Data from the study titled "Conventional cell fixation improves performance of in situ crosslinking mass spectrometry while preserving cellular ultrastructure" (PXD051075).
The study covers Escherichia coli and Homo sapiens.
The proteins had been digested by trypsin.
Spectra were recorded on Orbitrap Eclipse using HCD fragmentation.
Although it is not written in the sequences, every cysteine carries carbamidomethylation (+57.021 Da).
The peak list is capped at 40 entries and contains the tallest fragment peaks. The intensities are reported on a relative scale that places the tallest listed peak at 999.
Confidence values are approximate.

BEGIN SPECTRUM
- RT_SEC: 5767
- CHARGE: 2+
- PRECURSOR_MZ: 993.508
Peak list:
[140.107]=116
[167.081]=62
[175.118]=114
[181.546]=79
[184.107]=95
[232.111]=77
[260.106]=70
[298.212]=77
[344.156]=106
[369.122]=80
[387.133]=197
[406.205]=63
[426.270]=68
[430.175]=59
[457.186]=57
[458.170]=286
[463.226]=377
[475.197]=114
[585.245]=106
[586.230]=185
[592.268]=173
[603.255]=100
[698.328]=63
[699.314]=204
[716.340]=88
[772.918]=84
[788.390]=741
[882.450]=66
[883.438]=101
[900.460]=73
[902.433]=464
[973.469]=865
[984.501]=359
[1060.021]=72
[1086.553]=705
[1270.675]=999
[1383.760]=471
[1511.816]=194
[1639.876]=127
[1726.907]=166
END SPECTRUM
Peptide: QMSGAQIK[Propionyl]IANPVEGSSGR
Est. probability: 0.90
Other possibilities: none found
Intensity explained: 92%
Organism: Homo sapiens
Residues whose order the peaks leave open: Q1-M2, G4-A5, P12-V13, S16-G18
Fragment matches: 175.12 -> y1 +R, 406.21 -> y4 +SSG, 463.23 -> y5 +G, 592.27 -> y6 +E, 788.39 -> y8 +PV, 902.43 -> y9 +N, 973.47 -> y10 +A, 1086.55 -> y11 +I, 1270.68 -> y12 +K[Propionyl], 1383.76 -> y13 +I, 1511.82 -> y14 +Q, 1639.88 -> y16 +GA, 1726.91 -> y17 +S, 260.11 -> b2 +QM, 475.20 -> b5 +SGA, 603.26 -> b6 +Q, 716.34 -> b7 +I, 900.46 -> b8 +K[Propionyl], 387.13 -> b4-17, 457.19 -> b5-18, 458.17 -> b5-17, 585.25 -> b6-18, 586.23 -> b6-17, 698.33 -> b7-18, 699.31 -> b7-17, 882.45 -> b8-18, 883.44 -> b8-17, 232.11 -> a2, 984.50 -> precursor-18^2, 298.21 -> IK[Propionyl] internal, 344.16 -> SGAQ internal, 426.27 -> QIK[Propionyl] internal